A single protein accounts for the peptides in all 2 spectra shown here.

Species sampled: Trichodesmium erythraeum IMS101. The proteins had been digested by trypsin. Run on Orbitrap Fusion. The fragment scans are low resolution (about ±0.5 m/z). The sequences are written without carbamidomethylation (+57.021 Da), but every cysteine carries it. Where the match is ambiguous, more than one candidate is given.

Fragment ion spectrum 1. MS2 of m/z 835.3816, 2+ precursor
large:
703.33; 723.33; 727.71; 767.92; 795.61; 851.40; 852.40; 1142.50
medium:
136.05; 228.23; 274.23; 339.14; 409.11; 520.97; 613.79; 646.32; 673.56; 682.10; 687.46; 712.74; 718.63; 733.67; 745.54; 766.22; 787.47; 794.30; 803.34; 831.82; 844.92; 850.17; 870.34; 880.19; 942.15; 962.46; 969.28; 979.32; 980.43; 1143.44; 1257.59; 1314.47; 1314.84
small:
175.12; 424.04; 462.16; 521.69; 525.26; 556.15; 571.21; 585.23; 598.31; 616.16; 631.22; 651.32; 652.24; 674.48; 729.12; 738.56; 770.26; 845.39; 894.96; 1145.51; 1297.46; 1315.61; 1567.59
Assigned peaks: 175.12 = y1 +R; 409.11 = y3 +FS; 723.33 = y6 +ANE; 794.30 = y7 +A; 851.40 = y8 +G; 979.32 = y9 +Q; 1142.50 = y10 +Y; 1257.59 = y11 +D; 1314.47 = y12 +G; 228.23 = b2 +LN; 962.46 = y9-NH3; 1297.46 = y12-NH3; 339.14 = b3-NH3; 136.05 = imm. Y; 852.40 = y8 iso1; 980.43 = y9 iso1; 1143.44 = y10 iso1
What it could be:
#1 LNQGDYQGAANEFSR | 0.99

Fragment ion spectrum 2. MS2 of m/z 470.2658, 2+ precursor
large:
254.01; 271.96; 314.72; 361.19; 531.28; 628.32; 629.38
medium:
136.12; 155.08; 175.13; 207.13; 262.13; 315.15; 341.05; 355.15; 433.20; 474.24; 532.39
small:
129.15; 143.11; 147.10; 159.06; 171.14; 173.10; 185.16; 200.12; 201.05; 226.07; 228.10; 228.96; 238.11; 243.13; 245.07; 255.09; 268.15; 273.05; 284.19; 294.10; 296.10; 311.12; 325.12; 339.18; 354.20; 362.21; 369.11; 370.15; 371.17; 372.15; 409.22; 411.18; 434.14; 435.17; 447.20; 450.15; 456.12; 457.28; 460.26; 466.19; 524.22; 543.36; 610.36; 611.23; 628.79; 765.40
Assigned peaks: 175.13 = y1 +R; 262.13 = y2 +S; 361.19 = y3 +V; 474.24 = y4 +L; 531.28 = y5 +G; 628.32 = y6 +P; 314.72 = y6(2+); 409.22 = b4; 466.19 = b5 +G; 765.40 = b8 +LVS; 245.07 = y2-NH3; 610.36 = y6-H2O; 294.10 = b3-H2O; 171.14 = a2; 284.19 = a3; 362.21 = y3 iso1; 532.39 = y5 iso1
What it could be:
#1 (pyro)-QSLPGLVSR | 0.99

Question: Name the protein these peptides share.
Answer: Lysozyme (Tery_4180, Q10X39).

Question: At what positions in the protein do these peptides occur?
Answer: LNQGDYQGAANEFSR (26-40), QSLPGLVSR (51-59).

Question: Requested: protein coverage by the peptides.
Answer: 24 out of 414 residues (6%).